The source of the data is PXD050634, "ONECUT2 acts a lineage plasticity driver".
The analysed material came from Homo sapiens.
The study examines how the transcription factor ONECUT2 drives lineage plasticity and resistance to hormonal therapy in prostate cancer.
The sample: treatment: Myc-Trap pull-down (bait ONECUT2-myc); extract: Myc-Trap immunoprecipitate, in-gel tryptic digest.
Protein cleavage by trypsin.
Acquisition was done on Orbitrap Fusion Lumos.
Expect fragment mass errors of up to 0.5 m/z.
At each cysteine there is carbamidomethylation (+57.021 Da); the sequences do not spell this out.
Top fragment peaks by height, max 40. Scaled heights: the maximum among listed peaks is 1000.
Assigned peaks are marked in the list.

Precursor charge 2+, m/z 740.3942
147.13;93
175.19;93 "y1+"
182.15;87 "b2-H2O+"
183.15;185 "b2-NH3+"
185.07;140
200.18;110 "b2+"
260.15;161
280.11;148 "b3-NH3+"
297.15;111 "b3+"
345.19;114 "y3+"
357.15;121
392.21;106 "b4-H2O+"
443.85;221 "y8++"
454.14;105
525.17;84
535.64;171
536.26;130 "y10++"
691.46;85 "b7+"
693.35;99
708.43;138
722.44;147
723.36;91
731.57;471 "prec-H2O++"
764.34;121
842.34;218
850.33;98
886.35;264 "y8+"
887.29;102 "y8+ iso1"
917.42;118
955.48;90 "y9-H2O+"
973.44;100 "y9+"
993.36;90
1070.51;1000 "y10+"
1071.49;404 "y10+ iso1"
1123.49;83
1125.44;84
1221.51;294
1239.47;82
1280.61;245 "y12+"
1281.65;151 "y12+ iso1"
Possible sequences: {"QAPLPSPESLDLGR": "near certain, 99%"}
Modified residues: none
Calculated monoisotopic mass: 1478.7729 Da
Error: +0.6 ppm
Explained intensity: 62%
Cleavages seen: 8 of 13
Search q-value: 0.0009
Protein match: Nuclear factor of activated T-cells, cytoplasmic 3 (NFATC3, Q12968)
Organism: Homo sapiens
Residues the ladder does not order: Q1-A2, E8-D11, L12-G13